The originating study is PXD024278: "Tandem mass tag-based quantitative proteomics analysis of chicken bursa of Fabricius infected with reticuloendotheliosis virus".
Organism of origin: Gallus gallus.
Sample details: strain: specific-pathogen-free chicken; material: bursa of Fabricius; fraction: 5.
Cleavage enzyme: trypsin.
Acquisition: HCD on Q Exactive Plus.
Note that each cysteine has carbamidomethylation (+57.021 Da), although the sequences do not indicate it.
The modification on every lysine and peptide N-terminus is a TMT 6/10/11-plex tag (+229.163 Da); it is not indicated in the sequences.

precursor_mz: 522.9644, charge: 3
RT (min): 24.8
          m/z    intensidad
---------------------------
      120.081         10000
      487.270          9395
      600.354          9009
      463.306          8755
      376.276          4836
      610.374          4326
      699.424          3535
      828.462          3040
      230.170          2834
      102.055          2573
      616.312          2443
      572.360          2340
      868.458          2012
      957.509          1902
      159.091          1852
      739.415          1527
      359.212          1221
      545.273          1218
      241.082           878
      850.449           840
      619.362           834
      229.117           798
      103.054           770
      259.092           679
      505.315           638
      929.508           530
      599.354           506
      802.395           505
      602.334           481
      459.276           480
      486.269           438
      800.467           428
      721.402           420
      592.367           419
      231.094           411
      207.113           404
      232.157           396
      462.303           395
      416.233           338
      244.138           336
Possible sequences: {"EQIVEEFSK": 0.99}
PTMs: only the fixed ones | Monoisotopic mass: 1565.8707 Da | Bonds covered: 8 of 8
Peak labels: [(102.055, "Imm-E"), (120.081, "Imm-F"), (229.117, "internal VE"), (230.170, "tag ion"), (232.157, "y_2^2"), (241.082, "internal EE-18"), (259.092, "internal EE"), (359.212, "b_1"), (376.276, "y_1"), (459.276, "a_2"), (463.306, "y_2"), (487.270, "b_2"), (572.360, "a_3"), (592.367, "y_3-18"), (600.354, "b_3"), (610.374, "y_3"), (699.424, "b_4"), (721.402, "y_4-18"), (739.415, "y_4"), (800.467, "a_5"), (828.462, "b_5"), (850.449, "y_5-18"), (868.458, "y_5"), (929.508, "a_6"), (957.509, "b_6")]